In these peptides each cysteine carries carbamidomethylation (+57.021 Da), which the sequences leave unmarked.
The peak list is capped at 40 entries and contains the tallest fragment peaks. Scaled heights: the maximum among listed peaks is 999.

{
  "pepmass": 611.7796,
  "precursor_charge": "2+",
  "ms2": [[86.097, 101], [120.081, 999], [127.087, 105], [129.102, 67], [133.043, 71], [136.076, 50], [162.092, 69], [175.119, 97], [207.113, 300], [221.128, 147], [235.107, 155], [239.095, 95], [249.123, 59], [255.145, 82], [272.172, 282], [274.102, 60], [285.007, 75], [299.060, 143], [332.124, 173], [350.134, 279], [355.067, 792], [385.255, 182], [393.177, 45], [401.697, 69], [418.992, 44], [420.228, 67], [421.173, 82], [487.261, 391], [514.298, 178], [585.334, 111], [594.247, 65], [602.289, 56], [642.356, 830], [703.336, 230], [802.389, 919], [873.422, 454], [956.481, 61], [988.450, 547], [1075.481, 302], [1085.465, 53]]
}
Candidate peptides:
  FSDACGAELPR (99%)
Modifications: only the fixed ones
Precursor mass error: -0.1 ppm
Explained intensity: 71%
Cleavages seen: 10 of 10
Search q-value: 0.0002
Source protein: Methylenetetrahydrofolate reductase (metF, A0A069Q923)
Observed mass: 1221.545 Da
Peak identities: [(175.119, "y1"), (272.172, "y2"), (385.255, "y3"), (514.298, "y4"), (585.334, "y5"), (642.356, "y6"), (802.389, "y7"), (401.697, "y7++"), (873.422, "y8"), (988.450, "y9"), (1075.481, "y10"), (235.107, "b2"), (350.134, "b3"), (421.173, "b4"), (255.145, "y2-NH3"), (332.124, "b3-H2O"), (207.113, "a2"), (393.177, "a4"), (274.102, "int. SDA"), (86.097, "immonium L/I"), (120.081, "immonium F"), (133.043, "immonium C(cam)")]

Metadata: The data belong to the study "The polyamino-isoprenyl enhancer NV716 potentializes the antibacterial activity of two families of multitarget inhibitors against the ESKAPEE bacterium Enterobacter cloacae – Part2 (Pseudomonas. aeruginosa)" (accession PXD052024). Species of origin: Pseudomonas aeruginosa BWHPSA046. Recorded for this sample: strain: PAO1; material: total cell lysate; extract: streptavidin enrichment of desthiobiotin-clicked proteins. The peptides result from digestion with trypsin. Spectra from Q Exactive Plus. The software merged each recognised isotope cluster into one peak at charge 1.